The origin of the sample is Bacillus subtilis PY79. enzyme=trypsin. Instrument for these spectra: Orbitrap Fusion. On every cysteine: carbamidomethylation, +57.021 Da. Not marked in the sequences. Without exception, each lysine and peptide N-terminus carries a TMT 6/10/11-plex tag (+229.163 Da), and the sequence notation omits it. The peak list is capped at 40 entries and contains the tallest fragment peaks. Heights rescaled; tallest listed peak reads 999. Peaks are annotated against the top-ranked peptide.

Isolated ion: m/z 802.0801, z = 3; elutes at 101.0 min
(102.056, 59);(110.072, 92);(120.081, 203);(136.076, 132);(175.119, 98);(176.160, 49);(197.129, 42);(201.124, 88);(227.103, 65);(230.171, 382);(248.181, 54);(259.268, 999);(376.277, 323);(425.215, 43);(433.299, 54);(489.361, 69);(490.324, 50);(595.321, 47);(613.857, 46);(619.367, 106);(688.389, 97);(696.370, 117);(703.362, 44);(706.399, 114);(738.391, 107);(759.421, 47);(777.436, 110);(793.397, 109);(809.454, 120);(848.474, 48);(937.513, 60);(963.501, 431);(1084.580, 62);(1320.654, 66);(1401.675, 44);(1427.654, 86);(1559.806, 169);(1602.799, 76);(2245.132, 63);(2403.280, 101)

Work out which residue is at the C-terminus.
Arginine [R].

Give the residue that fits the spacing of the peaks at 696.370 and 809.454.
That is a gap of 113.084, so it matches leucine or isoleucine (L/I) (residue mass 113.084).

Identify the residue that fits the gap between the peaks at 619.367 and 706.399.
It works out to 87.032, which fits serine (S) (residue mass 87.032).

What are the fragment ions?
b7 963.501; cleaved tag 230.171; imm(F) 120.081; imm(Y) 136.076; y7 809.454; y6 696.370; b4 706.399; b5 777.436; b3 619.367; y1 175.119; b4-H2O 688.389; b10 1320.654; y9 1084.580; y8 937.513; imm(E) 102.056; b2 490.324; b6 848.474; b5-H2O 759.421; y5 595.321; y3 425.215

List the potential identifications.
FLESAADIEDFQLTAVYSR
Chance of being right: 99%